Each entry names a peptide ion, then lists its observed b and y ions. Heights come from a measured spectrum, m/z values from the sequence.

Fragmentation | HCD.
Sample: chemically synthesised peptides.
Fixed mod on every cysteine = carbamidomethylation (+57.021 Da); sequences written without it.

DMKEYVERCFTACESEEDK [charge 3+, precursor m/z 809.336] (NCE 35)
(147.1128) 100 (y1)
(262.1397) 58 (y2)
(961.8984) 51 (y15++)
(1026.4197) 41 (y16++)
(504.2122) 31 (b4)
(607.2570) 28 (y5)
(830.8325) 26 (y13++)
(880.3667) 19 (y14++)
(1090.4672) 17 (y17++)
(967.3673) 13 (y8)
(391.1823) 13 (y3)
(520.2249) 13 (y4)
(896.3302) 11 (y7)
(375.1697) 8 (b3)

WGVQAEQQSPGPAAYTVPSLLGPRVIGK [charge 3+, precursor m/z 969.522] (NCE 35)
(1136.7150) 100 (y11)
(244.1080) 27 (b2)
(726.4621) 24 (y7)
(568.8611) 23 (y11++)
(839.5461) 14 (y8)
(1336.8311) 12 (y13)
(471.2350) 12 (b4)
(343.1765) 11 (b3)
(671.3148) 9 (b6)
(542.2722) 8 (b5)
(1039.6622) 8 (y10)
(1014.4639) 8 (b9)
(669.4406) 8 (y6)
(1235.7834) 8 (y12)
(947.0515) 7 (y19++)
(1499.8944) 6 (y14)
(1168.5382) 6 (b11)
(927.4319) 6 (b8)
(799.3734) 6 (b7)
(204.1343) 6 (y2)
(952.6302) 5 (y9)
(1570.9315) 4 (y15)
(990.5675) 3 (y20++)
(147.1128) 3 (y1)
(317.2183) 3 (y3)
(1407.6652) 2 (b14)
(1893.0957) 2 (y19)
(618.3953) 2 (y12++)
(520.3348) 1 (y10++)
(1739.0214) 1 (y17)
(476.8188) 1 (y9++)
(870.0143) 1 (y17++)

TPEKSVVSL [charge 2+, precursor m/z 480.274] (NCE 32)
(219.1339) 100 (y2)
(132.1019) 47 (y1)
(429.7502) 33 (y8++)
(741.4141) 28 (b7)
(642.3457) 22 (b6)
(199.1077) 14 (b2)
(543.2773) 11 (b5)
(456.2453) 11 (b4)
(828.4462) 11 (b8)
(761.4404) 8 (y7)
(328.1503) 7 (b3)
(632.3978) 6 (y6)
(858.4931) 5 (y8)
(414.7267) 3 (b8++)
(371.2107) 1 (b7++)

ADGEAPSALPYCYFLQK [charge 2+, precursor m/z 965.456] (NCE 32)
(1118.5339) 100 (y8)
(1486.7399) 29 (y12)
(373.1354) 25 (b4)
(1231.6180) 19 (y9)
(187.0713) 14 (b2)
(743.8736) 11 (y12++)
(858.4178) 11 (y6)
(812.3785) 10 (b9)
(244.0928) 10 (b3)
(444.1725) 9 (b5)
(535.3239) 8 (y4)
(388.2554) 8 (y3)
(699.2944) 7 (b8)
(1389.6871) 6 (y11)
(698.3872) 6 (y5)
(147.1128) 6 (y1)
(1302.6552) 6 (y10)
(559.7706) 5 (y8++)
(275.1714) 5 (y2)
(779.3922) 4 (y13++)
(1021.4811) 4 (y7)
(628.2573) 2 (b7)

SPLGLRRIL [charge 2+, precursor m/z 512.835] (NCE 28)
(390.7456) 100 (b7++)
(185.0921) 56 (b2)
(447.2876) 49 (b8++)
(132.1019) 47 (y1)
(298.1761) 30 (b3)
(469.3189) 22 (y8++)
(401.2871) 17 (y3)
(355.1976) 15 (b4)
(624.3828) 11 (b6)
(364.2505) 10 (y6++)
(420.7925) 10 (y7++)
(727.4937) 10 (y6)
(245.1860) 8 (y2)
(840.5778) 6 (y7)

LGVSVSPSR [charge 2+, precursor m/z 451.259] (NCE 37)
(632.3362) 100 (y6)
(446.2358) 44 (y4)
(788.4261) 41 (y8)
(545.3042) 29 (y5)
(171.1128) 20 (b2)
(359.2037) 16 (y3)
(175.1190) 13 (y1)
(731.4046) 12 (y7)
(270.1812) 3 (b3)
(357.2133) 2 (b4)
(262.1510) 1 (y2)
(223.6215) 1 (y4++)